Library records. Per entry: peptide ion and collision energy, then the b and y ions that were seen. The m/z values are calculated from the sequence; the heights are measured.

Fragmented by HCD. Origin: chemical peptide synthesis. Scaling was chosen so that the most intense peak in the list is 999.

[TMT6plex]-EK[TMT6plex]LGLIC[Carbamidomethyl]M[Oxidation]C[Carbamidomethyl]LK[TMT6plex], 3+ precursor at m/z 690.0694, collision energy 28
```text
325.20  20 = y3^2+,
358.74  60 = b2^2+,
359.21  50 = b1,
376.28  370 = y1,
398.72  80 = y4^2+,
415.28  130 = b3^2+,
443.79  160 = b4^2+,
478.73  280 = y5^2+,
489.36  220 = y2,
500.33  739 = b5^2+,
535.27  60 = y6^2+,
556.88  999 = b6^2+,
636.89  519 = b7^2+,
649.39  270 = y3,
710.41  160 = b8^2+,
716.47  20 = b2,
790.42  90 = b9^2+,
796.43  80 = y4,
829.55  20 = b3,
846.97  60 = b10^2+,
855.50  40 = y10^2+,
886.58  30 = b4,
999.66  60 = b5,
1069.54  30 = y6,
1112.74  70 = b6
```

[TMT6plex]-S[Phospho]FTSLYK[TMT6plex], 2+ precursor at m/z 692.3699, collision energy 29
```text
376.28  999 = y1,
397.17  919 = b1,
539.34  839 = y2,
544.24  70 = b2,
645.28  60 = b3,
739.46  619 = y4,
840.50  470 = y5,
845.40  40 = b5,
987.57  619 = y6,
1008.46  120 = b6
```

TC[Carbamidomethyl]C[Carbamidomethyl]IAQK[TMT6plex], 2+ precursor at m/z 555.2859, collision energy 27
```text
262.09  380 = b2,
376.28  370 = y1,
422.12  280 = b3,
424.75  170 = y5^2+,
504.33  490 = y2,
504.76  80 = y6^2+,
535.20  150 = b4,
575.37  999 = y3,
606.24  60 = b5,
688.46  280 = y4,
848.49  390 = y5
```

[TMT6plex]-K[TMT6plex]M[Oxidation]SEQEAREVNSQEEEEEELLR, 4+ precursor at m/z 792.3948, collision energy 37
```text
175.12  999 = y1,
288.20  177 = y2,
294.22  226 = b1^2+,
367.74  64 = b2^2+,
401.29  467 = y3,
475.77  64 = b4^2+,
478.93  48 = b8^3+,
521.94  48 = b9^3+,
530.33  483 = y4,
539.80  81 = b5^2+,
587.43  161 = b1,
592.98  48 = b11^3+,
604.32  306 = b6^2+,
621.99  48 = b12^3+,
639.84  81 = b7^2+,
659.37  516 = y5,
664.68  113 = b13^3+,
707.69  258 = b14^3+,
750.71  193 = b15^3+,
782.41  48 = b9^2+,
788.41  693 = y6,
793.72  210 = b16^3+,
831.95  48 = b10^2+,
836.74  145 = b17^3+,
879.75  97 = b18^3+,
917.46  451 = y7,
980.47  354 = y16^2+,
996.51  64 = b13^2+,
1046.50  387 = y8,
1061.04  64 = b14^2+,
1109.02  97 = y18^2+,
1173.54  145 = y19^2+,
1175.54  338 = y9,
1217.05  97 = y20^2+,
1303.60  64 = y10,
1390.63  64 = y11,
1504.68  48 = y12
```

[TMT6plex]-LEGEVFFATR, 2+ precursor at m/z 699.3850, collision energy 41
```text
175.12  639 = y1,
276.17  110 = y2,
343.25  280 = b1,
347.20  90 = y3,
472.30  230 = b2,
494.27  100 = y4,
528.26  10 = y9^2+,
529.32  130 = b3,
641.34  110 = y5,
658.36  999 = b4,
740.41  220 = y6,
757.43  839 = b5,
869.45  30 = y7,
904.50  480 = b6,
926.47  320 = y8,
1051.57  100 = b7,
1055.52  230 = y9,
1122.60  40 = b8
```